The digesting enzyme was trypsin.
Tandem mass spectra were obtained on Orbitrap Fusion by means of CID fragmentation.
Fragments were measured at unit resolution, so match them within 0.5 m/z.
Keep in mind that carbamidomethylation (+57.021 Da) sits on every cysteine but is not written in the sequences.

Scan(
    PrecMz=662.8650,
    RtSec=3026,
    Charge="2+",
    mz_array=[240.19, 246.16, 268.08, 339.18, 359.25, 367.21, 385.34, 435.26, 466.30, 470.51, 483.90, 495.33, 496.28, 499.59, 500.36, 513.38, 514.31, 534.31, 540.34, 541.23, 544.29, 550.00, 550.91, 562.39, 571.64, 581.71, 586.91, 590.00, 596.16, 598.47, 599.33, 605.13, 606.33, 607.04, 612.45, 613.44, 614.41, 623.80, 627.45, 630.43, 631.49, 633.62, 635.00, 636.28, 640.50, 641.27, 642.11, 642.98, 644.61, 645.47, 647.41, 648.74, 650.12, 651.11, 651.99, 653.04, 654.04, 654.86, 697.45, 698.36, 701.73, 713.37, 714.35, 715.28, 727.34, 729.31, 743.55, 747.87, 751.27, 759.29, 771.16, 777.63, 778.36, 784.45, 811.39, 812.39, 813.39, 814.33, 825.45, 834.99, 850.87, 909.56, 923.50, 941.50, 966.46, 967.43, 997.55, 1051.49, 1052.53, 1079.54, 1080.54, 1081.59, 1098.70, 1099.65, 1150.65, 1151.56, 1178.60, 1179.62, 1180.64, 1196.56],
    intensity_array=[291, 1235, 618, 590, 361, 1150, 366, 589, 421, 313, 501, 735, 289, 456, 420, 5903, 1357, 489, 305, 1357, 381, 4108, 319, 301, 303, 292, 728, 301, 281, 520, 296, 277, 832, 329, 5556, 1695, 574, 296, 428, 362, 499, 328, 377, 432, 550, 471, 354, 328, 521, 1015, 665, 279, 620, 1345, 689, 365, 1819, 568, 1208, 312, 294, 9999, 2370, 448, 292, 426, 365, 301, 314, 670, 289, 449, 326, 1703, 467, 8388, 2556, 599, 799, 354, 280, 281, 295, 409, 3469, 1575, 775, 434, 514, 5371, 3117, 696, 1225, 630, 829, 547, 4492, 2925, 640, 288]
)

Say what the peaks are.
246.16 (y2), 359.25 (y3), 513.38 (y5), 612.45 (y6), 784.45 (y8), 541.23 (b5), 713.37 (b7), 812.39 (b8), 909.56 (b9), 966.46 (b10), 1079.54 (b11), 1178.60 (b12), 495.33 (y5-18), 923.50 (y9-17), 367.21 (b4-18), 1150.65 (a12), 654.04 (precursor-18^2+), 514.31 (y5 13C), 613.44 (y6 13C), 714.35 (b7 13C), 813.39 (b8 13C), 967.43 (b10 13C), 1080.54 (b11 13C), 1179.62 (b12 13C)

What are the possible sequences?
(pyro)-QAAMRGDVPGLVK
Confidence: confident
Lower-ranked matches: nothing close

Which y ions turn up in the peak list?
y2, y3, y5, y6 and y8.